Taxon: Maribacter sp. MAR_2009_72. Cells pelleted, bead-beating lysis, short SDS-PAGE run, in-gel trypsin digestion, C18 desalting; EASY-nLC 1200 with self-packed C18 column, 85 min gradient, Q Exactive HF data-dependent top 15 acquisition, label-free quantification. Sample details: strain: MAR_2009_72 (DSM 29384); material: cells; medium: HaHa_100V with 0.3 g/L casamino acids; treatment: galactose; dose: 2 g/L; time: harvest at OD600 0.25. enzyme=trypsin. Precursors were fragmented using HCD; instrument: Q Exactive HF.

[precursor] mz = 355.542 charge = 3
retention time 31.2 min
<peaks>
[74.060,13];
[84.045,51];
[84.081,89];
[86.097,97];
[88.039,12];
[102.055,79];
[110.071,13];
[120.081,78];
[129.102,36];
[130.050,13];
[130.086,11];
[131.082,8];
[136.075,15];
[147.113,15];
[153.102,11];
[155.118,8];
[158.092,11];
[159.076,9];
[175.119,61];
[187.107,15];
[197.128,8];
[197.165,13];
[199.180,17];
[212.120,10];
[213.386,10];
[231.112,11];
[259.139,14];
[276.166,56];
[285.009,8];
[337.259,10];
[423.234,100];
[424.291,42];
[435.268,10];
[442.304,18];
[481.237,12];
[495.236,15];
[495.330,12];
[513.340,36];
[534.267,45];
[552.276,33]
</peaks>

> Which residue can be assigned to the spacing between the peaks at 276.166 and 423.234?
A gap of 147.068 fits phenylalanine (F), residue mass 147.068.

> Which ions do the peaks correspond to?
175.119 -> y1 +R; 276.166 -> y2 +T; 423.234 -> y3 +F; 212.120 -> y3^2; 552.276 -> y4 +E; 442.304 -> b4; 513.340 -> b5 +A; 158.092 -> y1-NH3; 259.139 -> y2-NH3; 534.267 -> y4-H2O; 337.259 -> b3-H2O; 424.291 -> b4-H2O; 495.330 -> b5-H2O; 131.082 -> internal SA-CO; 159.076 -> internal SA; 74.060 -> T immonium; 84.045 -> E-H2O immonium; 84.081 -> K-NH3 immonium; 86.097 -> L/I immonium; 102.055 -> E immonium; 120.081 -> F immonium

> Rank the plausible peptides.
{"KLISAEFTR": 0.99}

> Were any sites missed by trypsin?
Count: 1. Location: after K1.

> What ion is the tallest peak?
Peak m/z 423.234 -> y3: the last 3 residues (FTR), charge 1+.

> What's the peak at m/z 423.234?
The peak at m/z 423.234 comes from y3, that is, the last 3 residues (FTR), charge 1+.